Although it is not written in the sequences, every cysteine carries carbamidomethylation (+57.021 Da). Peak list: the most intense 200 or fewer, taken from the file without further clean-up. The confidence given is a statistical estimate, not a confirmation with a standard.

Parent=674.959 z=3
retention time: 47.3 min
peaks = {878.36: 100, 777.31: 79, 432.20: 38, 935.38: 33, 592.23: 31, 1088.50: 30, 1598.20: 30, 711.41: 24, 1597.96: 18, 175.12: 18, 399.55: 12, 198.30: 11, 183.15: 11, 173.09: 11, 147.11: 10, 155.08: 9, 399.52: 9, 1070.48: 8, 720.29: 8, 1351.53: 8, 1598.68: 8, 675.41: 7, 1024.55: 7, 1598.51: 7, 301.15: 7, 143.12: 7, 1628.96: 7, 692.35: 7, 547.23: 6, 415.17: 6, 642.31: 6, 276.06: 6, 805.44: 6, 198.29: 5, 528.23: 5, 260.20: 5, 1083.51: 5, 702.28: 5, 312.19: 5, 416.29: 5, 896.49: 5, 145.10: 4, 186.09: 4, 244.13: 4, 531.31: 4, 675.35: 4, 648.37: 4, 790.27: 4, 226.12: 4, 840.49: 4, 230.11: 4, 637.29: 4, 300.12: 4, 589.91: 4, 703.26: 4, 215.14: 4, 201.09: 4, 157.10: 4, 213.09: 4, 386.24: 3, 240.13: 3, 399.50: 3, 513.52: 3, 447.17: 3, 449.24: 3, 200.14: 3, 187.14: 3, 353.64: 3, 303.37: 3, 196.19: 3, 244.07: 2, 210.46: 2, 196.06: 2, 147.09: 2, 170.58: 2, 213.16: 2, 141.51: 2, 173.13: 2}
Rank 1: VGSTSDLCDPLTGQCPCR
Probability: 0.99
Modifications: only the fixed ones | Elemental formula: C79H131N25O31S3 | Neutral mass: 2021.855 Da | Order not fixed by the main ion series: V1-G2, T4-S5, L7-D9, P10-L11, C15-C17
Fragment annotation:
  157.10 b2
  175.12 y1
  186.09 internal GQ
  187.14 internal LT-CO
  213.09 internal DP
  215.14 internal LT
  226.12 b3-H2O
  244.13 b3
  276.06 internal CD
  312.19 internal PLT
  415.17 y3-NH3
  432.20 b5
  447.17 internal TGQC
  547.23 b6
  592.23 y4
  642.31 b7-H2O
  703.26 y5-NH3
  720.29 y5
  777.31 y6
  878.36 y7
  935.38 b9
  1070.48 y9-H2O
  1088.50 y9

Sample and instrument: The origin of the sample is Schistosoma mansoni. Sample conditions: material: esophageal fragment of adult worm; time: adult, 45 days after mouse infection. The protease used was trypsin. Acquisition was done on Q Exactive HF.